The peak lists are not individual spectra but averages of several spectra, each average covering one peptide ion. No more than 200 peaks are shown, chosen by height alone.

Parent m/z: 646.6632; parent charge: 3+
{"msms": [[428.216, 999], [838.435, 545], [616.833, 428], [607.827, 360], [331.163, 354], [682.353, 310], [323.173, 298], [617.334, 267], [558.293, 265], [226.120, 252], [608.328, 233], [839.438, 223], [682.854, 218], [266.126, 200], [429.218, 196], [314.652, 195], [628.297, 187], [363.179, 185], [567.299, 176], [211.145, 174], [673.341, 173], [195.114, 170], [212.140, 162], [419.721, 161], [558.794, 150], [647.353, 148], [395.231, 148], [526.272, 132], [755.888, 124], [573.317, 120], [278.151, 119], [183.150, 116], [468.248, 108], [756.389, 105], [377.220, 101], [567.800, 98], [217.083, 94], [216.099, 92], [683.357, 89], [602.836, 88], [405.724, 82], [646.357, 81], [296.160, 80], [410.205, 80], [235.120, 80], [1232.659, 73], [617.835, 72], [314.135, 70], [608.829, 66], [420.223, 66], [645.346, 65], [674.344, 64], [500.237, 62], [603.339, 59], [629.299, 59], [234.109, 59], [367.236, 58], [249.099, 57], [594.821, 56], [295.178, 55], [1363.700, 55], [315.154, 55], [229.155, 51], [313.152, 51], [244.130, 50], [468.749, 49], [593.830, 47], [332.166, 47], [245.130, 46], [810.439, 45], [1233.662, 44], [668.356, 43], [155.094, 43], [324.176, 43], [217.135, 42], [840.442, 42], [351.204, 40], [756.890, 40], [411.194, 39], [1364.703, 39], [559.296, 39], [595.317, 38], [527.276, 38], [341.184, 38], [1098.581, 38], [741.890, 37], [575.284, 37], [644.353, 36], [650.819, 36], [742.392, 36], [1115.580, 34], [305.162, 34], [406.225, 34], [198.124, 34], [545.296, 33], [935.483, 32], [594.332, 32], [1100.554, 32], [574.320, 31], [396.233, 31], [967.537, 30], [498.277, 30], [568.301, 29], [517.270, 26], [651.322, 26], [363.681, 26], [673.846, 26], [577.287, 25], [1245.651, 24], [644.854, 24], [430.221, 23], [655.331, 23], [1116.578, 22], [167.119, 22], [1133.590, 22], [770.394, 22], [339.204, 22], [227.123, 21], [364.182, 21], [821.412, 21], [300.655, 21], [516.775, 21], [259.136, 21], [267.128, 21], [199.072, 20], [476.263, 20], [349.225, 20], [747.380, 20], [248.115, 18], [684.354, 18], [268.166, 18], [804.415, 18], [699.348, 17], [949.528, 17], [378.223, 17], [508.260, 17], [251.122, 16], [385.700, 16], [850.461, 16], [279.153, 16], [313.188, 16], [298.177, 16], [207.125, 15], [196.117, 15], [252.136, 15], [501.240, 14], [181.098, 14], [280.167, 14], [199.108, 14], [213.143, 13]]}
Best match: KDPSLTEESLVTFC[Carbamidomethyl]RR
How sure: very high
PTMs: carbamidomethylation on C14 | Molecular formula: C82H136N24O28S | Share of listed intensity explained: 28% | Protein: Long-chain-fatty-acid--CoA ligase (fadD, P69451) | Species: Escherichia coli | Stretches of unproven order: K1-D2, T6-S9, V11-R16
Matched peaks: b4 = 428.216; y6 = 838.435; b3-H2O = 323.173; b2-H2O = 226.120; y6 isotope = 839.438; b4 isotope = 429.218; y6 2+ = 419.721; y12 2+ = 755.888; y12 2+ isotope = 756.389; b4-H2O = 410.205; y6 2+ isotope = 420.223; b2 = 244.130; b3-H2O isotope = 324.176; y6 2nd isotope = 840.442; y12 2+ 2nd isotope = 756.890; b4-NH3 = 411.194; b3 = 341.184; b10 = 1100.554; b4 2nd isotope = 430.221; b2-H2O isotope = 227.123; y6-NH3 = 821.412; y7 2+ = 476.263; y12-NH3 2+ = 747.380; y11 2+ = 699.348; a3 = 313.188; PSL internal = 298.177; PSL-H2O internal = 280.167

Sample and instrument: Source species: Escherichia coli. Fragment ions were generated by HCD.